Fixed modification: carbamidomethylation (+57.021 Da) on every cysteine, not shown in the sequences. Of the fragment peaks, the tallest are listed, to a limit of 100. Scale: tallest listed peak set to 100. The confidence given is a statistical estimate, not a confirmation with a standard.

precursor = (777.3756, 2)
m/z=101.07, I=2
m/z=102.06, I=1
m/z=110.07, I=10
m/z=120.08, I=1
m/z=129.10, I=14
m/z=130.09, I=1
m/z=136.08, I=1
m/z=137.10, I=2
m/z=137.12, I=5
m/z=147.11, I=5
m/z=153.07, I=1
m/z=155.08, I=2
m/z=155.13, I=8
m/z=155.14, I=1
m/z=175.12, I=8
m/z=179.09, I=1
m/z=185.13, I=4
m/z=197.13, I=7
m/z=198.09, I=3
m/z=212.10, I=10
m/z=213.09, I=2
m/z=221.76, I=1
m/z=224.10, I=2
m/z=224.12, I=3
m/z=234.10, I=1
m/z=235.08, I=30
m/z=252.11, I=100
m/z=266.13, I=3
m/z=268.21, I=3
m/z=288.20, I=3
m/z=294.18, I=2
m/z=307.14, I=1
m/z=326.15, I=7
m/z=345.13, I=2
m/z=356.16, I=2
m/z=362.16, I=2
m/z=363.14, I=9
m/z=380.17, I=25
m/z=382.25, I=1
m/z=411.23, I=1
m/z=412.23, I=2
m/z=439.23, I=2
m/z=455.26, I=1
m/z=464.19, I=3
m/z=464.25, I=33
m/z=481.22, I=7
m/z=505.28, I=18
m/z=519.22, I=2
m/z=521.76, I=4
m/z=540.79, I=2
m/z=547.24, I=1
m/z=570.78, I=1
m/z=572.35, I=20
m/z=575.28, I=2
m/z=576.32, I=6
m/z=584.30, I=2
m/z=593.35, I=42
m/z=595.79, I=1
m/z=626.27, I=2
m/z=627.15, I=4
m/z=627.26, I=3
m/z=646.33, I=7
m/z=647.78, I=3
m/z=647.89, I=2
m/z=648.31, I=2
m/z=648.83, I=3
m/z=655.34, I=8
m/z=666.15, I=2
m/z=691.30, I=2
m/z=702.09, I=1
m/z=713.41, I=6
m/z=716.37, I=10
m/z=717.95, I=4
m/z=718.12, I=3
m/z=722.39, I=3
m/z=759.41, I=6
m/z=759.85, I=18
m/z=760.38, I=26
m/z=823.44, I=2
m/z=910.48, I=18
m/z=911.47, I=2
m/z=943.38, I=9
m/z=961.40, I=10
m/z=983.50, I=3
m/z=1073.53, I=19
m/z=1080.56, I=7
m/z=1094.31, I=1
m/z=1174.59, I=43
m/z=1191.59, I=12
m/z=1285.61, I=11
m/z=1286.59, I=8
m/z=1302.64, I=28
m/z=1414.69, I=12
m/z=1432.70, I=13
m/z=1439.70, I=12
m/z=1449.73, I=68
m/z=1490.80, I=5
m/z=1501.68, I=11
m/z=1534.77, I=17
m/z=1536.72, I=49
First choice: NHQTYSTEPNNLK(+8) (secure)
Formula: C59[13C]6H100N18[15N]2O24
Theoretical neutral mass: 1552.7361 Da
Precursor error: +0.3 ppm
Intensity explained: 49%
Bond coverage: 11 of 12
Protein: Large ribosomal subunit protein eL28 (RCJMB04_34p20, Q5F346)
Taxon: Gallus gallus
Measured neutral mass: 1552.737 Da
Order not shown by the fragments: P9-N10
Explained peaks: 252.11 = b2, 1174.59 = y10, 593.35 = y5, 235.08 = b2-NH3, 1302.64 = y11, 380.17 = b3, 1073.53 = y9, 910.48 = y8, 1439.70 = y12, 1285.61 = y11-NH3, 110.07 = imm(H), 212.10 = internal PN, 961.40 = b8, 943.38 = b8-H2O, 363.14 = b3-NH3, 155.13 = y1, 481.22 = b4, 326.15 = internal PNN, 576.32 = y5-NH3, 137.12 = y1-H2O, 627.26 = b5-NH3, 266.13 = internal HQ, 268.21 = y2, 464.19 = b4-NH3, 722.39 = y6, 224.12 = a2, 626.27 = b5-H2O, 823.44 = y7, 439.23 = internal PNNL, 362.16 = b3-H2O, 101.07 = imm(Q), 691.30 = b12-H2O++, 412.23 = y7++, 136.08 = imm(Y), 234.10 = b2-H2O, 382.25 = y3, 102.06 = imm(E)

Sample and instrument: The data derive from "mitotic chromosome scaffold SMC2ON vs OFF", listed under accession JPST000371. Sample origin: Gallus gallus. Sample details: material: mitotic chromosome scaffold; silac mix: SMC2 on versus SMC2 off. The enzyme used for digestion was trypsin. The instrument used was LTQ Orbitrap Velos.